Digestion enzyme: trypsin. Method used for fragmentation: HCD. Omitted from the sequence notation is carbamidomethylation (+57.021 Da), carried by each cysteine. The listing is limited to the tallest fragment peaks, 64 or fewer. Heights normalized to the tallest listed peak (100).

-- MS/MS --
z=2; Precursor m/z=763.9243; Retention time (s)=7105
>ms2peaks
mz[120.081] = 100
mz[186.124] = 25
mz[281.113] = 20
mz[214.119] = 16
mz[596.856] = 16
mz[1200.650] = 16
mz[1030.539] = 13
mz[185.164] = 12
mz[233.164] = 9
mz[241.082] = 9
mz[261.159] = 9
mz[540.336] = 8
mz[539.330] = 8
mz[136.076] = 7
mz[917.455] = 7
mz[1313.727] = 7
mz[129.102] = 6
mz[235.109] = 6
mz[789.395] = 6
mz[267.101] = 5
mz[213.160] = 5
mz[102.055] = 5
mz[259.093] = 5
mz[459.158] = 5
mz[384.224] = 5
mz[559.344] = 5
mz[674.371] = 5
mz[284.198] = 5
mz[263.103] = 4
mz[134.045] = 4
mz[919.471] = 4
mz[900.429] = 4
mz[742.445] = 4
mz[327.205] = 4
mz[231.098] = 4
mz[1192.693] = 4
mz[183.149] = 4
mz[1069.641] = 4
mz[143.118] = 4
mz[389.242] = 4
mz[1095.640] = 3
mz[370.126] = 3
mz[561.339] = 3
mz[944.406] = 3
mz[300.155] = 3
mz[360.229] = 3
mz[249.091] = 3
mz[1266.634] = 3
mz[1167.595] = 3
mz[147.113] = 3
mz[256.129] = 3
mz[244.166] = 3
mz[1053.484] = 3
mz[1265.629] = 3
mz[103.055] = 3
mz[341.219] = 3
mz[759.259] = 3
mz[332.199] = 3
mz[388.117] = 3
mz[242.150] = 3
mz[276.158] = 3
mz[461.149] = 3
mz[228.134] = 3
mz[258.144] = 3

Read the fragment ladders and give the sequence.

The precursor ion (m/z 763.9243, charge 2+) has a neutral mass of 1525.834 Da.

y ladder (C-terminus first), start = water + proton (19.018):
y1 147.113: +128.095 = K
y2 276.158: +129.045 = E
y3 389.242: +113.084 = L/I
y5 559.344: +170.102 = a gap consistent with A + V, or G + L/I
y6 674.371: +115.027 = D
y7 789.395: +115.024 = D
y8 917.455: +128.060 = Q
y9 1030.539: +113.084 = L/I
y11 1200.650: +170.111 = a gap consistent with A + V, or G + L/I
y12 1313.727: +113.077 = L/I
What is left from the last y ion to MH+: 213.11 = a gap consistent with G + R, or N + V

Reading the b ions from the N-terminus, with a proton (1.007) as the start:
b2 214.119: +213.112 = a gap consistent with G + R, or N + V
b3 327.205: +113.086 = L/I
b4 384.224: +57.019 = G

b 384.224 plus y 1030.539 differs from the neutral mass plus two protons by 113.09 = L/I

These singly charged ions give only part of the sequence: <gap 213.112>LGLLQDD<gap 170.102>LEK. Read L as L or I.

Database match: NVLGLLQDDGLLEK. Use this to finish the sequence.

- NV: calculated 213.111, observed 213.112
- GL: calculated 170.106, observed 170.102
The peptide's calculated mass is 1525.835 Da.

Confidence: 99%
Peak annotations: {"immonium E": 102.06, "y1-18": 129.10, "y1": 147.11, "a2": 186.12, "b2": 214.12, "y2-18": 258.14, "y2": 276.16, "int LGL": 284.20, "b3": 327.21, "b4": 384.22, "y3": 389.24, "y5": 559.34, "y6": 674.37, "y7": 789.40, "y8-17": 900.43, "y8": 917.46, "y9": 1030.54, "y11": 1200.65, "y12": 1313.73}